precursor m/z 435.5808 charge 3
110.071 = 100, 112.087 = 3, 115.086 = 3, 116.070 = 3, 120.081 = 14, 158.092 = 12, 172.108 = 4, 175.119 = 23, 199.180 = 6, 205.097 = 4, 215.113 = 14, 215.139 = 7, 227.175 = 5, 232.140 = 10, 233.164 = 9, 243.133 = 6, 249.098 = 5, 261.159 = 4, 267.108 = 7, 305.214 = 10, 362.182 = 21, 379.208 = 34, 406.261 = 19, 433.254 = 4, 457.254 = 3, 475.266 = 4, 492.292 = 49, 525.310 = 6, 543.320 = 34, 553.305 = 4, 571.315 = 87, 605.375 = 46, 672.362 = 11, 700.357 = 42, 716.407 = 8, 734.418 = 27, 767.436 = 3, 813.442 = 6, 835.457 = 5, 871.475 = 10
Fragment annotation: 110.071 = imm(H); 112.087 = imm(R-NH3); 120.081 = imm(F); 158.092 = y1-NH3; 175.119 = y1; 199.180 = internal LL-CO; 205.097 = internal FG; 215.113 = y2-NH3; 215.139 = internal EL-CO; 227.175 = internal LL; 232.140 = y2; 233.164 = internal LF-CO; 243.133 = internal EL; 249.098 = internal HE-H2O; 261.159 = internal LF; 267.108 = internal HE; 305.214 = cleaved tag; 362.182 = y3-NH3; 379.208 = y3; 406.261 = a1; 475.266 = y4-NH3; 492.292 = y4; 543.320 = a2; 553.305 = b2-H2O; 571.315 = b2; 605.375 = y5; 672.362 = a3; 700.357 = b3; 716.407 = y6-H2O; 734.418 = y6; 813.442 = b4; 871.475 = y7
Ranking:
#1 [+304.2071]-EHELLFGR	very strong
Molecular formula: C53[13C]7H94N14[15N]2O16
Monoisotopic mass: 1303.7209 Da
Intensity explained: 95%
Backbone bonds with an ion: 7 of 7
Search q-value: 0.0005
Measured neutral mass: 1303.721 Da
Residues the ladder does not order: none

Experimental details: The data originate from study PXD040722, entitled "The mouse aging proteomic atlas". The sample originates from Mus musculus. The protein sample was treated with trypsin for digestion. For these measurements the instrument was Orbitrap Fusion Lumos.